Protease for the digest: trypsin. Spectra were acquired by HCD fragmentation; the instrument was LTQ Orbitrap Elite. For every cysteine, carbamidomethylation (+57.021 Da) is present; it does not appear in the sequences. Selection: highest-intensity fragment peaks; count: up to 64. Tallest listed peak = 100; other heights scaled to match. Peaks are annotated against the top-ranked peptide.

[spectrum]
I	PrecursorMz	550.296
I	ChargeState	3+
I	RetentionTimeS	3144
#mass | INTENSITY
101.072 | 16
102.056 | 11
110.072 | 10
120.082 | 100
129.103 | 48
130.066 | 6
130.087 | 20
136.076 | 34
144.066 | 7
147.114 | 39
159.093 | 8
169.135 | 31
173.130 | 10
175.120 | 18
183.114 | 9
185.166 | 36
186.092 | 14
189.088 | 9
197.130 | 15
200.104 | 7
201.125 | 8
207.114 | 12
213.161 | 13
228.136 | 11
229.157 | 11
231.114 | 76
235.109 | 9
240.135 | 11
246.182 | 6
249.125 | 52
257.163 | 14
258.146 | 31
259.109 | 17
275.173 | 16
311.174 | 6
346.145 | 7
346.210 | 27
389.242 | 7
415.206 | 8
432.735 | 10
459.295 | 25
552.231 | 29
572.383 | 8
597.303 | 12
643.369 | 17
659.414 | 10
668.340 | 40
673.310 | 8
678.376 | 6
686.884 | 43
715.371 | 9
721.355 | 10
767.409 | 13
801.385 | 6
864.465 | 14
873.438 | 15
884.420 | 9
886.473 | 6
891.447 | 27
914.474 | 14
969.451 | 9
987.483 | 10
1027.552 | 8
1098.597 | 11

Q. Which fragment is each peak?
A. 147.11 = y1 +K; 275.17 = y2 +Q; 346.21 = y3 +A; 459.30 = y4 +L; 572.38 = y5 +I; 659.41 = y6 +S; 643.37 = y12(2+); 686.88 = y13(2+) +S; 129.10 = y1-H2O; 130.09 = y1-NH3; 257.16 = y2-H2O; 258.15 = y2-NH3; 678.38 = y13-NH3(2+); 259.11 = b2-H2O; 346.15 = b3-H2O; 673.31 = b6-H2O; 102.06 = a1; 249.13 = a2; 415.21 = internal SGNR; 101.07 = imm(Q); 120.08 = imm(F)

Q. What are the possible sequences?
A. EFSGNRPTTSILAQK, 0.99
Another precursor seems to contribute: INSAYYLEK, 2+, precursor 550.79. Ions: 228.14 = b2; 389.24 = y3; 715.37 = y5; 873.44 = y7; 987.48 = y8